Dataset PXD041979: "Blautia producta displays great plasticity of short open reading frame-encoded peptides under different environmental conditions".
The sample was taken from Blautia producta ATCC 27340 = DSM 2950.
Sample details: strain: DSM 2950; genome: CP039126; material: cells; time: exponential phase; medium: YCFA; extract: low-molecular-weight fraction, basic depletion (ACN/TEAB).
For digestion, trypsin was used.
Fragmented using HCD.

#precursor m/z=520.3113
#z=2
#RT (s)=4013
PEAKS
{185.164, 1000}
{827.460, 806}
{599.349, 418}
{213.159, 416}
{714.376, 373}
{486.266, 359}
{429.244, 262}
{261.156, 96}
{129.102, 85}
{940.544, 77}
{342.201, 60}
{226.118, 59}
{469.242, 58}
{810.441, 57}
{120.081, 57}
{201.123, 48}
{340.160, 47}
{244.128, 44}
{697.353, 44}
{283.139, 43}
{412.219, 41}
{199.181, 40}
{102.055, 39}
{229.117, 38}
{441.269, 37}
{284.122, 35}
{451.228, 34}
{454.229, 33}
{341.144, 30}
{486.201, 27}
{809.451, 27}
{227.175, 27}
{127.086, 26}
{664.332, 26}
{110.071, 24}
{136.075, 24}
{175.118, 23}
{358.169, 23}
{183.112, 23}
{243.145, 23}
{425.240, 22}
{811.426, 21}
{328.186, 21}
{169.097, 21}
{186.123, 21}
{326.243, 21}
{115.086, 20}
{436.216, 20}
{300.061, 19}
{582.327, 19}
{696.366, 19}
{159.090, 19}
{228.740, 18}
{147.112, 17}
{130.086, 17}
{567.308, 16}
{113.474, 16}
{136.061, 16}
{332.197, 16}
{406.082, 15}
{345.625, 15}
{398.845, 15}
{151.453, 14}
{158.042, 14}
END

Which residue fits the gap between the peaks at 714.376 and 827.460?
The residue mass of leucine or isoleucine (L/I) is 113.084, which matches the gap of 113.084.

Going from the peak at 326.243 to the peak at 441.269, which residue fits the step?
They sit 115.026 apart, and that matches aspartate (D) (residue mass 115.027).

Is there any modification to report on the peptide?
No reportable modification.

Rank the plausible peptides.
VILDLGPANK
Probability correct: 99%

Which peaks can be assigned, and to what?
129.102 is y1-H2O | 130.086 is y1-NH3 | 147.112 is y1 | 169.097 is PA internal | 185.164 is a2 | 199.181 is IL-CO internal | 201.123 is LD-CO internal | 213.159 is b2 | 226.118 is GPA internal | 227.175 is IL internal | 229.117 is LD internal | 243.145 is y2-H2O | 244.128 is y2-NH3 | 261.156 is y2 | 283.139 is PAN internal | 326.243 is b3 | 340.160 is GPAN internal | 342.201 is ILD internal | 412.219 is y4-NH3 | 429.244 is y4 | 441.269 is b4 | 469.242 is y5-NH3 | 486.266 is y5 | 582.327 is y6-NH3 | 599.349 is y6 | 696.366 is y7-H2O | 697.353 is y7-NH3 | 714.376 is y7 | 809.451 is y8-H2O | 810.441 is y8-NH3 | 827.460 is y8 | 940.544 is y9

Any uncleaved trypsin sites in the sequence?
Zero missed sites.

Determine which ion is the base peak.
m/z 185.164 = a2; the first 2 residues (VI), charge 1+, minus CO.

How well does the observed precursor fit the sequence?
Calculated m/z: 520.3109; error: +0.7 ppm.